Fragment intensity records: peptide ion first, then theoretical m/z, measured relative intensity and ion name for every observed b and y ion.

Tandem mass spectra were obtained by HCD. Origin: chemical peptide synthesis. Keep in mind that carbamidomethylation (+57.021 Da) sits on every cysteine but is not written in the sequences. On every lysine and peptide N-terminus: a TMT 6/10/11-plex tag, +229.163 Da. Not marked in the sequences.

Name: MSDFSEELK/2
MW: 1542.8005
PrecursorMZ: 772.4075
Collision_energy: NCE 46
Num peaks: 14
361.211 33 b(1)
376.276 35 y(1)
448.243 14 b(2)
489.360 18 y(2)
491.276 15 y(6)++
563.270 100 b(3)
618.402 8 y(3)
710.338 15 b(4)
747.445 4 y(4)
797.370 16 b(5)
834.477 3 y(5)
926.413 15 b(6)
981.545 3 y(6)
1055.455 8 b(7)

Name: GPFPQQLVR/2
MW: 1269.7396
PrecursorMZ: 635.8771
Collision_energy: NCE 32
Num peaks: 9
175.119 78 y(1)
287.192 44 b(1)
531.313 100 b(3)
740.441 44 y(6)
756.424 33 b(5)
884.483 44 b(6)
984.562 56 y(8)
997.567 33 b(7)
1096.635 33 b(8)

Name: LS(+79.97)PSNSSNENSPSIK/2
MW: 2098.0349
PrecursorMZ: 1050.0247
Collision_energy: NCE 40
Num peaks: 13
343.254 45 b(1)
376.276 100 y(1)
489.360 25 y(2)
510.253 7 b(2)
576.392 8 y(3)
673.445 78 y(4)
760.477 23 y(5)
874.520 13 y(6)
1003.562 5 y(7)
1117.605 4 y(8)
1204.637 4 y(9)
1291.669 3 y(10)
1589.797 6 y(13)

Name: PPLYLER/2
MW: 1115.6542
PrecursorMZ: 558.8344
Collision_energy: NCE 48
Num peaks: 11
175.119 100 y(1)
304.162 9 y(2)
327.223 11 b(1)
417.246 8 y(3)
424.276 4 b(2)
537.360 49 b(3)
580.309 7 y(4)
693.393 3 y(5)
700.423 24 b(4)
790.446 14 y(6)
813.507 2 b(5)

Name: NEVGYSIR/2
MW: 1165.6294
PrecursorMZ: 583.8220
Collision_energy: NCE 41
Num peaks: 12
175.119 79 y(1)
288.203 11 y(2)
344.213 20 b(1)
375.235 9 y(3)
473.256 59 b(2)
572.324 32 b(3)
595.320 24 y(5)
629.346 100 b(4)
694.388 39 y(6)
792.409 57 b(5)
823.431 18 y(7)
879.441 52 b(6)

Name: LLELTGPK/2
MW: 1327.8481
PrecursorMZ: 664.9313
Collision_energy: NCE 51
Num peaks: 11
316.202 7 y(4)++
343.254 100 b(1)
376.276 19 y(1)
456.338 48 b(2)
473.328 25 y(2)
530.350 19 y(3)
585.381 64 b(3)
631.398 10 y(4)
698.465 9 b(4)
744.482 2 y(5)
799.513 2 b(5)

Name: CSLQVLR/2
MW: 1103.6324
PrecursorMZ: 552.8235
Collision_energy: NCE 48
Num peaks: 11
175.119 100 y(1)
288.203 11 y(2)
387.271 6 y(3)
390.201 32 b(1)
477.233 77 b(2)
515.330 4 y(4)
590.317 56 b(3)
628.414 4 y(5)
715.446 9 y(6)
718.376 54 b(4)
817.444 4 b(5)

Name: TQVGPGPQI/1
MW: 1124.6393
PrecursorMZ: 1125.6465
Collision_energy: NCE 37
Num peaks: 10
331.218 38 b(1)
357.213 24 y(3)
414.235 6 y(4)
459.276 100 b(2)
511.287 25 y(5)
558.345 38 b(3)
568.309 9 y(6)
615.366 38 b(4)
712.419 7 b(5)
769.441 18 b(6)

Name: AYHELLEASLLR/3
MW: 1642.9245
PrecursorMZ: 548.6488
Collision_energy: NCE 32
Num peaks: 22
175.119 9 y(1)
288.203 1 y(2)
301.168 37 b(3)++
301.207 2 b(1)
365.690 100 b(4)++
401.287 3 y(3)
422.232 51 b(5)++
464.271 17 b(2)
478.774 12 b(6)++
488.319 11 y(4)
543.295 11 b(7)++
559.356 28 y(5)
578.814 3 b(8)++
601.330 18 b(3)
622.330 1 b(9)++
688.399 45 y(6)
730.372 11 b(4)
735.414 2 b(11)++
801.483 42 y(7)
843.456 4 b(5)
914.567 19 y(8)
1043.609 6 y(9)

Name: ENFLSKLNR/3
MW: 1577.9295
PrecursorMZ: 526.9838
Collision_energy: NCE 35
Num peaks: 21
175.119 98 y(1)
289.162 9 y(2)
359.213 26 b(1)
380.256 5 y(4)++
402.246 8 y(3)
423.772 8 y(5)++
473.256 51 b(2)
480.314 11 y(6)++
553.848 16 y(7)++
589.353 82 b(6)++
610.869 49 y(8)++
620.324 72 b(3)
645.895 38 b(7)++
702.916 100 b(8)++
733.408 16 b(4)
759.504 3 y(4)
820.440 7 b(5)
846.536 11 y(5)
959.620 5 y(6)
1106.688 2 y(7)
1220.731 3 y(8)

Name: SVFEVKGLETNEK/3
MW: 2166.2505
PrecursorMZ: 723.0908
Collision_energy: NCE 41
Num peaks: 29
317.202 80 b(1)
376.276 67 y(1)
416.271 59 b(2)
505.318 24 y(2)
563.339 40 b(3)
574.858 25 b(6)++
603.368 28 b(7)++
619.361 31 y(3)
659.910 17 b(8)++
688.911 19 y(8)++
692.382 100 b(4)
720.409 50 y(4)
724.432 22 b(9)++
738.445 22 y(9)++
774.956 6 b(10)++
791.450 41 b(5)
802.967 11 y(10)++
831.977 12 b(11)++
849.452 32 y(5)
876.501 19 y(11)++
896.498 14 b(12)++
926.035 8 y(12)++
962.536 16 y(6)
1019.557 65 y(7)
1148.708 6 b(6)
1205.729 6 b(7)
1376.815 8 y(8)
1447.856 6 b(9)
1475.883 3 y(9)

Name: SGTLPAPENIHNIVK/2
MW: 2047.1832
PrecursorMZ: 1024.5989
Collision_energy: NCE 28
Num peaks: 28
317.202 7 b(1)
374.224 5 b(2)
376.276 37 y(1)
475.271 32 b(3)
475.344 22 y(2)
588.355 100 b(4)
646.880 4 y(9)++
673.867 6 b(11)++
685.408 6 b(5)
702.471 19 y(4)
730.925 25 y(11)++
756.445 40 b(6)
787.430 16 b(13)++
836.965 7 b(14)++
839.530 20 y(5)
866.501 4 y(14)++
952.614 4 y(6)
982.541 6 b(8)
1066.657 8 y(7)
1096.584 7 b(9)
1209.668 9 b(10)
1292.752 22 y(9)
1346.727 6 b(11)
1363.790 4 y(10)
1460.842 43 y(11)
1573.926 5 y(12)
1672.922 3 b(14)
1674.974 2 y(13)

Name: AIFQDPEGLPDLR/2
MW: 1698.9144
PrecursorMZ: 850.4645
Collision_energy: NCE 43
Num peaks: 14
175.119 43 y(1)
288.203 100 y(2)
301.207 68 b(1)
403.230 1 y(3)
414.291 31 b(2)
500.283 5 y(4)
561.360 13 b(3)
613.367 1 y(5)
670.388 9 y(6)
689.418 7 b(4)
804.445 21 b(5)
896.484 23 y(8)
1030.541 1 b(7)
1087.562 1 b(8)

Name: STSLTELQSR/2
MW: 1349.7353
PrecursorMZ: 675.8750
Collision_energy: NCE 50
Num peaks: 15
175.119 77 y(1)
262.151 26 y(2)
317.202 41 b(1)
367.196 6 y(6)++
390.210 10 y(3)
418.250 32 b(2)
503.294 32 y(4)
505.282 100 b(3)
618.366 53 b(4)
632.336 5 y(5)
719.414 41 b(5)
733.384 10 y(6)
848.456 27 b(6)
933.500 5 y(8)
961.540 3 b(7)